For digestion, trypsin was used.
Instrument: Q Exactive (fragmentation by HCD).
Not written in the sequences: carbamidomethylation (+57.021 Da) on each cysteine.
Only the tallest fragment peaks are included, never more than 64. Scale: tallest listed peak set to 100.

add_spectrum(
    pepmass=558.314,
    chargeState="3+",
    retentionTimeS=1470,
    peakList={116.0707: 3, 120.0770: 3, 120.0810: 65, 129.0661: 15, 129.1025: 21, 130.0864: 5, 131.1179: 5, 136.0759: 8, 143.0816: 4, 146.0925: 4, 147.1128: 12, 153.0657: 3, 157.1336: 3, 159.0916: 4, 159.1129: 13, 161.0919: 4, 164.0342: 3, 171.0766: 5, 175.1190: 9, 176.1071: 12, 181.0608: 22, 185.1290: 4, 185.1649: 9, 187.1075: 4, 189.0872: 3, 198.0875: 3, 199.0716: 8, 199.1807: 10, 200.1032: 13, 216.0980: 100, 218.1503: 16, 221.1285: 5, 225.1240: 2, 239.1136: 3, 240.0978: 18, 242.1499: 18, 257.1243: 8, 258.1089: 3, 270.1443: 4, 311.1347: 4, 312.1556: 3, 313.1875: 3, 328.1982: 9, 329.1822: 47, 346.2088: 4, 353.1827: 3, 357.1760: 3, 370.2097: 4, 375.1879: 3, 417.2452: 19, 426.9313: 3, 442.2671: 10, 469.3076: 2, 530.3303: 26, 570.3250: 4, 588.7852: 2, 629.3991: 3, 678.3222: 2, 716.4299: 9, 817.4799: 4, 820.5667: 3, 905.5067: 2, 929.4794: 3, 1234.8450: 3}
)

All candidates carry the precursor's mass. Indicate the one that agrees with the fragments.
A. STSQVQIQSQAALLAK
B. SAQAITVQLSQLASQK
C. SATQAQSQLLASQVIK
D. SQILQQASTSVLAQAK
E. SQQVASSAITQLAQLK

Final answer: D, SQILQQASTSVLAQAK.

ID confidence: firm, 99%
Identified fragments:
129.1025  y1-H2O
130.0864  y1-NH3
147.1128  y1
157.1336  LA-CO internal
159.1129  SV-CO internal
161.0919  ST-CO internal
171.0766  ST-H2O internal
185.1290  LA internal
187.1075  SV internal
189.0872  ST internal
198.0875  b2-H2O
199.0716  b2-NH3
200.1032  QA internal
216.0980  b2
218.1503  y2
242.1499  QI internal
257.1243  QQ internal
312.1556  b3-NH3
313.1875  LAQ internal
328.1982  y3-H2O
329.1822  b3
346.2088  y3
370.2097  LQQ internal
375.1879  STSV internal
417.2452  y4
442.2671  b4
530.3303  y5
570.3250  b5
629.3991  y6
716.4299  y7
817.4799  y8